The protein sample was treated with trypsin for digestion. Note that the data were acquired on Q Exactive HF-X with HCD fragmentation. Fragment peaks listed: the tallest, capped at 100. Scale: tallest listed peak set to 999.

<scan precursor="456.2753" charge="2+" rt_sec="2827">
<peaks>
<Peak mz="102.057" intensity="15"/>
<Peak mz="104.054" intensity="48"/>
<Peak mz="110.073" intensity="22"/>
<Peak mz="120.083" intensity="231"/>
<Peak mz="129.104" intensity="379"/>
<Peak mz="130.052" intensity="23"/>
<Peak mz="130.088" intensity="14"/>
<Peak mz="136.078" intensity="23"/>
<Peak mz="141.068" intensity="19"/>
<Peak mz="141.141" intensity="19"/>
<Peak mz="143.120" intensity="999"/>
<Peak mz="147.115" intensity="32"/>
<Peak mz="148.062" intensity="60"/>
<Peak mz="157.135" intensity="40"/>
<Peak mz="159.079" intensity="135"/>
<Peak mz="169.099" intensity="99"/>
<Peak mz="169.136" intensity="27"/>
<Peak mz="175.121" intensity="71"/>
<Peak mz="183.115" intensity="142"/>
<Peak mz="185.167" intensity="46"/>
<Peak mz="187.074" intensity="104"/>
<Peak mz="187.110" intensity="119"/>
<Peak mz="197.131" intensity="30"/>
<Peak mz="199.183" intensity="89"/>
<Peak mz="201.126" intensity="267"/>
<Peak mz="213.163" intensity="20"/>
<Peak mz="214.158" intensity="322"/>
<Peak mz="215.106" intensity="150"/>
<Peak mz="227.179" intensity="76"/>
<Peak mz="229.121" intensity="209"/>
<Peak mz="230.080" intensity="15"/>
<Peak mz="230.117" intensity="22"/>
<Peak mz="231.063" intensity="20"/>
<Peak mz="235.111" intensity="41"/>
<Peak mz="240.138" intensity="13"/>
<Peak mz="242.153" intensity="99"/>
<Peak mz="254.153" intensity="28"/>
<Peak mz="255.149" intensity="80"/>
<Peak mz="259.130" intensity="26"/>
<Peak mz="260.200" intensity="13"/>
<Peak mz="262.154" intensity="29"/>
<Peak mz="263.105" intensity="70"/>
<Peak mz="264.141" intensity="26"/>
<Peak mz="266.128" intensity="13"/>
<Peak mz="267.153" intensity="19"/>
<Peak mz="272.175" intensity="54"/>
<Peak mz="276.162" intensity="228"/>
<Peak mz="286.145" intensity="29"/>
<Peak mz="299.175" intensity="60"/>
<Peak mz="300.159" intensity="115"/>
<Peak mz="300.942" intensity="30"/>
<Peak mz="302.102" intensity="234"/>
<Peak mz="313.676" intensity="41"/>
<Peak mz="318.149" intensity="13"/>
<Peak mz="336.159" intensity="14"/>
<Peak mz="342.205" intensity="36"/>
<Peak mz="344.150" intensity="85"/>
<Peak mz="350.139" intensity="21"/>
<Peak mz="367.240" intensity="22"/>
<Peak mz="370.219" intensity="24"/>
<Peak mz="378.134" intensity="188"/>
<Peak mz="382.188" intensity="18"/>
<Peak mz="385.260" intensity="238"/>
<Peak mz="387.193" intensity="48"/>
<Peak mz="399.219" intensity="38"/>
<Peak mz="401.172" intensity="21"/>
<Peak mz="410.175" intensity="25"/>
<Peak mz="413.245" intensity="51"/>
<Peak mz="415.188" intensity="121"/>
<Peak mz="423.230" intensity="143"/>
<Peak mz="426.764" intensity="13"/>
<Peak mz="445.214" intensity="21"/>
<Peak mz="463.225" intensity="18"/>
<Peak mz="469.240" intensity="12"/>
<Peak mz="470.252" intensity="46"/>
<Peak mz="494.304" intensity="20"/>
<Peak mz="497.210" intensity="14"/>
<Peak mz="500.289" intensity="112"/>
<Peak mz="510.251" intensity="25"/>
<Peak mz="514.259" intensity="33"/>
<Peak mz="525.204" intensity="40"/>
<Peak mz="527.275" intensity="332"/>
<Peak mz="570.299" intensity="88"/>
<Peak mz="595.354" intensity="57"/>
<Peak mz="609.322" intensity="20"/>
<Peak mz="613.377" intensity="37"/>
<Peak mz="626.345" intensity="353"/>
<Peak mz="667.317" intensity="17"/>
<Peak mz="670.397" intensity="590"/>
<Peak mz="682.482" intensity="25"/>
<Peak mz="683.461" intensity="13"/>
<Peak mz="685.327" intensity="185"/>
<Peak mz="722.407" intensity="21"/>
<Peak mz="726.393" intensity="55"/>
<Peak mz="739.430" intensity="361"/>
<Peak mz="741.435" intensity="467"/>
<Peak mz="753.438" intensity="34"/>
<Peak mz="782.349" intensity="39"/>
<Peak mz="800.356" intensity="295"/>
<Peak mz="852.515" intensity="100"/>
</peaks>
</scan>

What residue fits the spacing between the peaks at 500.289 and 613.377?
Difference 113.088, in line with leucine or isoleucine (L/I) (residue mass 113.084).

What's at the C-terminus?
Residue: arginine (R).

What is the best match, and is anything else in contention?
[Carbamidomethyl]-IAGIDLPR
Posterior probability: 0.85

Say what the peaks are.
175.12 y1 | 272.18 y2 | 385.26 y3 | 500.29 y4 | 613.38 y5 | 670.40 y6 | 741.44 y7 | 242.15 b2 | 299.18 b3 | 255.15 y2-NH3 | 143.12 a1 | 214.16 a2 | 286.15 internal GID | 342.21 internal IDL

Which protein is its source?
Small ribosomal subunit protein uS13 (rpsM, A0AB35FZL1, Leuconostoc gelidum), residues 4 to 11.

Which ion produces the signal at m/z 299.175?
m/z: 299.175 | Ion: b3 | Description: the first 3 residues (IAG), charge 1+

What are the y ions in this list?
y1, y2, y3, y4, y5, y6 and y7.

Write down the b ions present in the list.
b2 and b3.